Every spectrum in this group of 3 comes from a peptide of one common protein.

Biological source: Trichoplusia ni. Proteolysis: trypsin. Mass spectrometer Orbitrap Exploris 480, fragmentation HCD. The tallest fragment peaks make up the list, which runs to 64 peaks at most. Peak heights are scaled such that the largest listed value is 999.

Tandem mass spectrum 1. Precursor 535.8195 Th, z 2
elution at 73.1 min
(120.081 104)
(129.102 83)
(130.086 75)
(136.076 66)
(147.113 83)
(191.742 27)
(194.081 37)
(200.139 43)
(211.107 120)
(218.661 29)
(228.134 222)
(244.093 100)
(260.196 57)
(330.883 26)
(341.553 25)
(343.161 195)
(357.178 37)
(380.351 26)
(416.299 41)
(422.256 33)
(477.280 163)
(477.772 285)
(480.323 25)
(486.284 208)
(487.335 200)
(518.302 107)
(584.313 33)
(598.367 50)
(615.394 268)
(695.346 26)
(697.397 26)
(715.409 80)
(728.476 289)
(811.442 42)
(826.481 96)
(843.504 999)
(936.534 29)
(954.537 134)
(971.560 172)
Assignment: VQDLQARIK - 0.99
Explained peaks: 843.504 y7, 728.476 y6, 477.772 y8-NH3++, 615.394 y5, 228.134 b2, 486.284 y8++, 487.335 y4, 343.161 b3, 971.560 y8, 477.280 y8-H2O++, 954.537 y8-NH3, 211.107 b2-NH3, 244.093 int. QD, 826.481 y7-NH3, 147.113 y1, 129.102 y1-H2O, 130.086 y1-NH3, 260.196 y2, 598.367 y5-NH3, 200.139 a2, 811.442 b7, 416.299 y3, 357.178 int. QDL, 422.256 y7++

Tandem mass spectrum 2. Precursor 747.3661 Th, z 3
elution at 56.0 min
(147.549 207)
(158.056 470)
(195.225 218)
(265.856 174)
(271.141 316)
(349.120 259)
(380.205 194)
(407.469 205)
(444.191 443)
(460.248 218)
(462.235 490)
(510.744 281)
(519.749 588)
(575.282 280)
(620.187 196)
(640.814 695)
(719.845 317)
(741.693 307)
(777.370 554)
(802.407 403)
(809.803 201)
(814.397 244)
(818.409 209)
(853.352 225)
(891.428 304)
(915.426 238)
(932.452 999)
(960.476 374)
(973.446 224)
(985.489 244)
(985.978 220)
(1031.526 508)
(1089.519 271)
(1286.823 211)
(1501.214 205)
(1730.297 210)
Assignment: (carb)-NIVQRC(cam)HSLESANIDANQK - 0.85; alternatively none of these - 0.15
Explained peaks: 640.814 b10++, 519.749 b8++, 158.056 b1, 802.407 y7, 960.476 y9, 719.845 b12++, 271.141 b2, 741.693 p-NH3+++, 510.744 b8-H2O++, 575.282 y5, 1089.519 y10, 985.489 y17++, 814.397 b6, 460.248 y4

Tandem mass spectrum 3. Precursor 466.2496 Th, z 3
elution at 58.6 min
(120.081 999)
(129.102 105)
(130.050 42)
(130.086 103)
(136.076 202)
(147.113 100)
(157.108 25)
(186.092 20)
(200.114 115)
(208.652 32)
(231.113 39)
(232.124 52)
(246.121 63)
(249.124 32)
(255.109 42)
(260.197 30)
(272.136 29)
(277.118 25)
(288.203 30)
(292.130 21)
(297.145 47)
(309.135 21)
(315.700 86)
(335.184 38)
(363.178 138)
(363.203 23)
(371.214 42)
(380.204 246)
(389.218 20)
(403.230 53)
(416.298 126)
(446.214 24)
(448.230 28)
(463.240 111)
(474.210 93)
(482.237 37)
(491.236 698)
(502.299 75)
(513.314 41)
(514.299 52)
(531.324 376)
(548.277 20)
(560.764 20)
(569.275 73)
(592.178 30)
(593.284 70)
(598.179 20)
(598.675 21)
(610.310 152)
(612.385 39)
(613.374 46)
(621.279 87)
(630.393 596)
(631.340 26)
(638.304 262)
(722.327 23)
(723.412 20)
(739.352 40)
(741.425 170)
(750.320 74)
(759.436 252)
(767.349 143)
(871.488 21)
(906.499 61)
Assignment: (carb)-RYQFEVDRIK - 0.90
Explained peaks: 120.081 imm(F), 491.236 b3, 630.393 y5, 531.324 y4, 638.304 b4, 759.436 y6, 136.076 imm(Y), 741.425 y6-H2O, 610.310 a4, 767.349 b5, 363.178 b2, 416.298 y3, 200.114 b1, 463.240 a3, 129.102 y1-H2O, 130.086 y1-NH3, 147.113 y1, 474.210 b3-NH3, 621.279 b4-NH3, 315.700 y5++, 750.320 b5-NH3, 569.275 b8++, 246.121 b3++, 906.499 y7, 514.299 y4-NH3, 371.214 y6-H2O++, 513.314 y4-H2O, 739.352 a5, 612.385 y5-H2O, 335.184 a2, 249.124 int. FE-CO, 208.652 y3++, 260.197 y2, 272.136 int. DR, 277.118 int. FE, 292.130 int. YQ, 560.764 b8-NH3++

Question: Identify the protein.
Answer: Kinesin-like protein (LOC113504608, A0A7E5WR31).

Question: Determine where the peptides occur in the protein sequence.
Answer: NIVQRCHSLESANIDANQK (610-628), VQDLQARIK (807-815), RYQFEVDRIK (899-908).

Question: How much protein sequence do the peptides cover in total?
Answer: Coverage 4% (38/966 residues).